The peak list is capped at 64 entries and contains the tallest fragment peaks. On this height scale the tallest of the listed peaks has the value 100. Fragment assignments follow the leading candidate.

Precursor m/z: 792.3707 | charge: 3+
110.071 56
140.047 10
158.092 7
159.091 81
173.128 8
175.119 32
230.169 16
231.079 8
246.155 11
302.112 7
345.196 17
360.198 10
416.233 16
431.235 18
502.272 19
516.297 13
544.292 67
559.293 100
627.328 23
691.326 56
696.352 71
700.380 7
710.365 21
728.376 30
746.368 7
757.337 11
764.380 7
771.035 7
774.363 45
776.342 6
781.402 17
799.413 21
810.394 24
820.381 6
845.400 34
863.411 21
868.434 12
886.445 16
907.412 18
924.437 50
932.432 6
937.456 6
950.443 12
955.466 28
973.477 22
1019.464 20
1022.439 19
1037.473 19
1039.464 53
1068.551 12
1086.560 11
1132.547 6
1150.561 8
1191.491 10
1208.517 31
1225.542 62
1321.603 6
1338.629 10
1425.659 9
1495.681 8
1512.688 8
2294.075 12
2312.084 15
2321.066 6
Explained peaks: {"110.071": "imm. H", "158.092": "y1-NH3", "159.091": "imm. W", "175.119": "y1", "230.169": "whole tag", "246.155": "y2", "302.112": "internal WD", "345.196": "b1", "360.198": "y3", "416.233": "b2", "431.235": "y4", "502.272": "y5", "516.297": "a3", "544.292": "b3", "559.293": "y6", "627.328": "b4-CH4SO", "691.326": "b4", "696.352": "y7", "728.376": "b5-CH4SO", "771.035": "p-CH4SO+++", "774.363": "b5-H2O", "799.413": "b6-CH4SO", "810.394": "y8", "845.400": "b6-H2O", "863.411": "b6", "886.445": "b7-CH4SO", "907.412": "y9-NH3", "924.437": "y9", "932.432": "b7-H2O", "950.443": "b7", "973.477": "b8-CH4SO", "1019.464": "b8-H2O", "1022.439": "y10-NH3", "1037.473": "b8", "1039.464": "y10", "1086.560": "b9-CH4SO", "1132.547": "b9-H2O", "1150.561": "b9", "1208.517": "y11-NH3", "1225.542": "y11", "1321.603": "y12-NH3", "1338.629": "y12", "1425.659": "y13", "1512.688": "y14"}
Ranking:
* (+229.16)-DAQM(+15.99)TASSIWDNNHGAANAR (99%)
Elemental formula: C94[13C]4H152N31[15N]O35S
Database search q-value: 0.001
Measured neutral mass: 2374.090 Da
Order taken from the database: T5-A6

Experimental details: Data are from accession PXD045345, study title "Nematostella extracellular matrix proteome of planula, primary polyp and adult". The biological source of the sample is Nematostella vectensis. The study defines the extracellular matrix proteome (matrisome) of the sea anemone Nematostella vectensis and how it changes across life stages. Decellularized mesoglea from planula larvae (3 dpf), primary polyps (10 dpf) and adults was analysed in biological triplicates by TMT9plex quantitative proteomics with high pH fractionation. Sample conditions: material: decellularized mesoglea (extracellular matrix). Protease: trypsin. Instrument | Q Exactive.